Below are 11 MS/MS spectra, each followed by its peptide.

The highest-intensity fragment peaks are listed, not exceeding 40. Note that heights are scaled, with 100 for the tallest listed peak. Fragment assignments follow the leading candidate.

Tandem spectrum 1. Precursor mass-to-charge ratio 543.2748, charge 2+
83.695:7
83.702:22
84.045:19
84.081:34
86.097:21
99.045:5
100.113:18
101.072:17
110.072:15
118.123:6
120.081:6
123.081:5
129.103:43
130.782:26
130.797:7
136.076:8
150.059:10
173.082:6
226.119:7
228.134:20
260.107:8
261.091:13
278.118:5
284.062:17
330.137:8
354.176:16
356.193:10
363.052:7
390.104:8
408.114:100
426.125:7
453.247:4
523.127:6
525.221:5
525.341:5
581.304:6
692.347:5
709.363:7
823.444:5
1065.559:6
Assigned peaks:
mz,ion
150.059,y1
278.118,y2
228.134,b2
356.193,b3
453.247,b4
581.304,b5
709.363,b6
260.107,y2-H2O
261.091,y2-NH3
84.045,imm. Q-NH3
101.072,imm. Q
Ranking: {"VQQPQQVQM": 0.90}
Modifications: none; Theoretical neutral mass: 1084.5335 Da; Measured neutral mass: 1084.535 Da

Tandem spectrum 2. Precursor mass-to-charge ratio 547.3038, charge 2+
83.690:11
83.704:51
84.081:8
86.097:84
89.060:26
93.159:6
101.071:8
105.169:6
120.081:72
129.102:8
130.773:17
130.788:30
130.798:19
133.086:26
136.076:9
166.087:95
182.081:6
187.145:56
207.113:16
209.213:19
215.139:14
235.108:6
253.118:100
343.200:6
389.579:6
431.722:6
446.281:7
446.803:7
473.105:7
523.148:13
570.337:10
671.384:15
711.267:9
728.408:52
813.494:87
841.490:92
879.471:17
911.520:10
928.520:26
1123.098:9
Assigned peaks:
mz,ion
166.087,y1
253.118,y2
879.471,y8
215.139,b2
343.200,b3
570.337,b5
671.384,b6
728.408,b7
841.490,b8
928.520,b9
235.108,y2-H2O
431.722,y8-NH3²⁺
187.145,a2
813.494,a8
86.097,imm. L/I
101.071,imm. Q
120.081,imm. F
Ranking: {"TLQRATGISF": 0.99}
Modifications: none; Theoretical neutral mass: 1092.5928 Da; Measured neutral mass: 1092.593 Da

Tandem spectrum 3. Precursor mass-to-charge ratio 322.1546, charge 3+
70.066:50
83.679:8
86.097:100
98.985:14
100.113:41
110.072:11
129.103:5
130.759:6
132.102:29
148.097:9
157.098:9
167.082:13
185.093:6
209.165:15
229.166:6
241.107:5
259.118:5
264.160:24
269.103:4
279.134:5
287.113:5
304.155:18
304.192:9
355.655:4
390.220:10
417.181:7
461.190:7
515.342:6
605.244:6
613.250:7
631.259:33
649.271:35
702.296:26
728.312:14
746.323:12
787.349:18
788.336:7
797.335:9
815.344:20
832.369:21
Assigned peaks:
mz,ion
132.102,y1
461.190,b4
649.271,b6
746.323,b7
417.181,b8²⁺
631.259,b6-H2O
728.312,b7-H2O
815.344,b8-H2O
157.098,int PS-CO
167.082,int PS-H2O
185.093,int PS
70.066,imm. P
86.097,imm. L/I
110.072,imm. H
Ranking: {"GEHHSTPSL": 0.99}
Modifications: none; Theoretical neutral mass: 963.4410 Da; Measured neutral mass: 963.442 Da

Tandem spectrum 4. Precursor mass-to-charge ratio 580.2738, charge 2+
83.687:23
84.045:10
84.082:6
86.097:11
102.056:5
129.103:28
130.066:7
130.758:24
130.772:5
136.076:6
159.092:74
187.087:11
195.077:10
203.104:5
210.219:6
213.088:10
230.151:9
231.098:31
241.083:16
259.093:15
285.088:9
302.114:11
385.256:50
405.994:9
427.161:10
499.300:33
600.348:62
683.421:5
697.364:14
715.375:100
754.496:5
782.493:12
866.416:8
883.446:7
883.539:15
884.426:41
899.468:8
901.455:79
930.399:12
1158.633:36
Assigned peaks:
mz,ion
385.256,y3
499.300,y4
600.348,y5
715.375,y6
901.455,y7
259.093,b2
697.364,y6-H2O
883.446,y7-H2O
884.426,y7-NH3
241.083,b2-H2O
427.161,b3-H2O
102.056,a1
231.098,a2
302.114,int WD
84.045,imm. E-H2O
86.097,imm. L/I
159.092,imm. W
Ranking: {"EEWDTNPRL": 0.99}
Modifications: none; Theoretical neutral mass: 1158.5306 Da; Measured neutral mass: 1158.533 Da

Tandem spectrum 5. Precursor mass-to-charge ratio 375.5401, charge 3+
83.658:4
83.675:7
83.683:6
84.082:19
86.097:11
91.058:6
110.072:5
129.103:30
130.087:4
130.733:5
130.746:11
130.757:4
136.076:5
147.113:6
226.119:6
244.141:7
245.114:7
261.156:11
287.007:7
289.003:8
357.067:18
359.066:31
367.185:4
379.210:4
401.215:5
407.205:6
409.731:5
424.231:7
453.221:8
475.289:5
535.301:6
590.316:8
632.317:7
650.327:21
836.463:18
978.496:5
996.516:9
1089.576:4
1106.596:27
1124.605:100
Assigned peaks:
mz,ion
147.113,y1
261.156,y2
475.289,y4
590.316,y5
244.141,b2
407.205,b3
535.301,b4
650.327,b5
978.496,b8
129.103,y1-H2O
130.087,y1-NH3
632.317,b5-H2O
367.185,b6-H2O²⁺
379.210,a3
1124.605,p
84.082,imm. K-NH3
86.097,imm. L/I
136.076,imm. Y
Ranking: {"SRYKDTINK": 0.99}
Modifications: none; Theoretical neutral mass: 1123.5986 Da; Measured neutral mass: 1123.598 Da

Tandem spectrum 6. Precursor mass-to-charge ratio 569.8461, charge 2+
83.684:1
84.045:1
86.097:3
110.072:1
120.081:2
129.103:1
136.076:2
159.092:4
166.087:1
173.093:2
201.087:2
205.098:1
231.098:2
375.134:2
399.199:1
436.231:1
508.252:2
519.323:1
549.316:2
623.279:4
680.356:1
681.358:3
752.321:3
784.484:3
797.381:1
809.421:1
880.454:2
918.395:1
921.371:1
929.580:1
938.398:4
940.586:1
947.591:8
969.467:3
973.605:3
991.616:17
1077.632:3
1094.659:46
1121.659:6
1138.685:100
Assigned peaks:
mz,ion
166.087,y1
784.484,y6
940.586,y7
519.323,y8²⁺
973.605,b8
1138.685,p
86.097,imm. L/I
110.072,imm. H
120.081,imm. F
Ranking: {"TPRHIIVRF": 0.90}
Modifications: none; Theoretical neutral mass: 1137.6771 Da; Measured neutral mass: 1137.678 Da

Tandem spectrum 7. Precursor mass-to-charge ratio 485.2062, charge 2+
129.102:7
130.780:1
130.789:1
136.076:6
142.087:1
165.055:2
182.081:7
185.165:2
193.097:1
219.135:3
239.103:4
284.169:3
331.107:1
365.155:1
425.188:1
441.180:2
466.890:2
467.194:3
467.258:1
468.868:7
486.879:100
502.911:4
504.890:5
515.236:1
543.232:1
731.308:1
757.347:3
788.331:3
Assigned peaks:
mz,ion
182.081,y1
239.103,y2
543.232,b5
731.308,b7
788.331,b8
515.236,a5
136.076,imm. Y
Ranking: {"GQHGYSTGY": 0.90}
Modifications: none; Theoretical neutral mass: 968.3988 Da; Measured neutral mass: 968.398 Da

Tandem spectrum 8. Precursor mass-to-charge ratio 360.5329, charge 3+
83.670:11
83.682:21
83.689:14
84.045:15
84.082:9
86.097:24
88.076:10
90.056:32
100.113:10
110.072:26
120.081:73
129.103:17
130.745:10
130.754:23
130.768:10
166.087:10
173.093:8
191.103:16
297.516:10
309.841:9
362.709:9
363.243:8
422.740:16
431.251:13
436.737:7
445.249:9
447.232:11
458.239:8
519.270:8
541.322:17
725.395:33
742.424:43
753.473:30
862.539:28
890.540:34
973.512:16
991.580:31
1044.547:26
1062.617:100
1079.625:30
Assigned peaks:
mz,ion
90.056,y1
191.103,y2
742.424,b6
445.249,b7²⁺
173.093,y2-H2O
725.395,b6-NH3
362.709,b6-H2O²⁺
436.737,b7-NH3²⁺
973.512,b8-NH3
84.045,imm. E-H2O
84.082,imm. K-NH3
86.097,imm. L/I
120.081,imm. F
Ranking: {"KRISEQFTA": 0.90}
Modifications: none; Theoretical neutral mass: 1078.5771 Da; Measured neutral mass: 1078.577 Da

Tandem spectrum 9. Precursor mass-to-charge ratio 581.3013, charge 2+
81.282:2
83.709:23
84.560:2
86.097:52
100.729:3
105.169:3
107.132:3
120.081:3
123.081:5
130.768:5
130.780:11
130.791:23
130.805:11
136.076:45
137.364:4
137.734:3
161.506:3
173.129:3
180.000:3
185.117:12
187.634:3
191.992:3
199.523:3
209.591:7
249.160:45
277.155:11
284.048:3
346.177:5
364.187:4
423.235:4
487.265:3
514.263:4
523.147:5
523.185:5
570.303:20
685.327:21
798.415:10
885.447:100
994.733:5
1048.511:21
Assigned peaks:
mz,ion
423.235,y3
570.303,y4
685.327,y5
798.415,y6
885.447,y7
1048.511,y8
277.155,b2
364.187,b3
346.177,b3-H2O
249.160,a2
86.097,imm. L/I
120.081,imm. F
136.076,imm. Y
Ranking: {"IYSIDFTRF": 0.99}
Modifications: none; Theoretical neutral mass: 1160.5866 Da; Measured neutral mass: 1160.588 Da

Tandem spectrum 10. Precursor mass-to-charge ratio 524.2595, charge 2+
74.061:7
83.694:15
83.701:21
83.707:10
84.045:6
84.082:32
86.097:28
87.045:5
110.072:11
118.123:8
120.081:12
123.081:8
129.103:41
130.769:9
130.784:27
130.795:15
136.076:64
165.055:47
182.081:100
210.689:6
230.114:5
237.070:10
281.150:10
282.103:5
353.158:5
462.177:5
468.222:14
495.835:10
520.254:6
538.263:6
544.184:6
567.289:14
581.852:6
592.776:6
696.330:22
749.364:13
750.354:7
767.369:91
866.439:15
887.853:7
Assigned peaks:
mz,ion
182.081,y1
281.150,y2
230.114,b2
468.222,b4
567.289,b5
696.330,b6
767.369,b7
866.439,b8
749.364,b7-H2O
74.061,a1
84.045,imm. E-H2O
110.072,imm. H
136.076,imm. Y
Ranking: {"TQTHVEAVY": 0.99}
Modifications: none; Theoretical neutral mass: 1046.5033 Da; Measured neutral mass: 1046.504 Da

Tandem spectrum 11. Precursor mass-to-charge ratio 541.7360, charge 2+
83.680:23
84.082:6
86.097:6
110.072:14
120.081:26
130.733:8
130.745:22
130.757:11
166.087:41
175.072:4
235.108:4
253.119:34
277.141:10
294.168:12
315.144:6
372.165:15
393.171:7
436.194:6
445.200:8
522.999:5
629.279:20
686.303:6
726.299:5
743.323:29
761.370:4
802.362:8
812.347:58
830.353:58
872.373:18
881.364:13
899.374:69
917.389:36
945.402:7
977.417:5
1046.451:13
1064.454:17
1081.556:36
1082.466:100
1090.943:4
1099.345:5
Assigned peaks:
mz,ion
166.087,y1
253.119,y2
945.402,y9
294.168,b2
629.279,b5
315.144,b5²⁺
686.303,b6
743.323,b7
372.165,b7²⁺
830.353,b8
917.389,b9
235.108,y2-H2O
277.141,b2-NH3
726.299,b7-NH3
812.347,b8-H2O
899.374,b9-H2O
802.362,a8
1082.466,p
175.072,int SS
110.072,imm. H
120.081,imm. F
Ranking: {"HRYGDGGSSF": 0.99}
Modifications: none; Theoretical neutral mass: 1081.4577 Da; Measured neutral mass: 1081.457 Da

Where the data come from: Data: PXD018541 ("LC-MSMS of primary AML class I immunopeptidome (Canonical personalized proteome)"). The biological source of the sample is Homo sapiens. The study sought tumor-specific antigens for an anti-leukemia vaccine by deep profiling of MHC class I-presented peptides from primary acute myeloid leukemia samples of 19 patients. Immunopeptidomes were searched against personalized canonical proteomes derived from each patient's RNA sequencing. One patient sample was expanded as a xenograft tumor in immunodeficient mice. The peptides under study were measured in the absence of a protease digestion step. Recorded on Q Exactive HF.